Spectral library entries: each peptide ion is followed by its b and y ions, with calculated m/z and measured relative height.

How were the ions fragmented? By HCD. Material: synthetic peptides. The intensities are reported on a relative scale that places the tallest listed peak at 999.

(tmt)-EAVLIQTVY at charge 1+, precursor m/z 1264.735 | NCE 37
359.213 220 b1
430.250 599 b2
529.318 999 b3
642.402 909 b4
755.486 260 b5
883.545 150 b6
984.593 30 b7

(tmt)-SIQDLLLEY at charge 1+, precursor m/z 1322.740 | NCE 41
317.202 300 b1
430.286 130 b2
558.345 120 b3
673.372 999 b4
786.456 140 b5
899.540 30 b6

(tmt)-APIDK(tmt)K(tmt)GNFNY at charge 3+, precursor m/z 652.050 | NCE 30
182.081 20 y1
296.124 30 y2
301.207 809 b1
398.260 20 b2
492.318 60 b5++
511.344 40 b3
626.371 539 b4
664.890 999 y7++
670.947 30 b6++
699.458 20 b7++
722.403 40 y8++
756.479 30 b8++
778.945 20 y9++
827.472 729 y10++
830.013 20 b9++
887.035 20 b10++
971.515 20 y6

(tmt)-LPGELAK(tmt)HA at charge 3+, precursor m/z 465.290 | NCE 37
227.114 789 y2
292.690 130 y3++
328.208 130 y4++
343.254 989 b1
384.750 130 y5++
440.307 20 b2
477.782 30 y7++
497.328 300 b3
526.309 190 y8++
584.372 999 y3
626.371 719 b4
655.409 150 y4
739.455 140 b5
768.493 20 y5
810.492 60 b6
954.557 10 y7

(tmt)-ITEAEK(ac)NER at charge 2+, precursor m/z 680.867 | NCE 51
175.119 999 y1
304.162 150 y2
343.254 500 b1
418.204 60 y3
444.302 250 b2
573.345 380 b3
588.310 100 y4
644.382 140 b4
773.424 80 b5
788.390 30 y6

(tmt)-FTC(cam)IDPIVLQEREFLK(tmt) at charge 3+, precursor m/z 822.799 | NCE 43
376.276 749 y1
377.239 589 b1
461.290 160 y5++
478.286 340 b2
489.360 300 y2
525.811 30 y6++
589.840 30 y7++
636.428 210 y3
638.317 569 b3
646.382 50 y8++
695.916 30 y9++
751.401 140 b4
765.471 170 y4
800.985 619 y11++
851.463 20 b12++
858.498 20 y12++
866.428 999 b5
915.040 10 y13++
921.572 30 y5
963.481 60 b6
1045.579 20 y15++
1046.061 30 b15++
1050.615 20 y6
1076.565 100 b7
1175.633 50 b8
1178.673 30 y7
1390.826 30 y9
1600.962 60 y11

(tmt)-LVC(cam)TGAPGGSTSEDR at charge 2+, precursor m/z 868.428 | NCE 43
175.119 879 y1
290.146 310 y2
343.254 999 b1
419.188 50 y3
442.323 400 b2
506.221 80 y4
602.353 200 b3
607.268 40 y5
694.300 30 y6
703.401 110 b4
751.322 30 y7
760.422 330 b5
808.343 40 y8
831.460 210 b6
905.396 190 y9
976.433 40 y10
1033.454 80 y11
1042.555 20 b9
1129.587 10 b10
1134.502 50 y12
1294.533 50 y13
1393.601 40 y14
1561.737 20 b14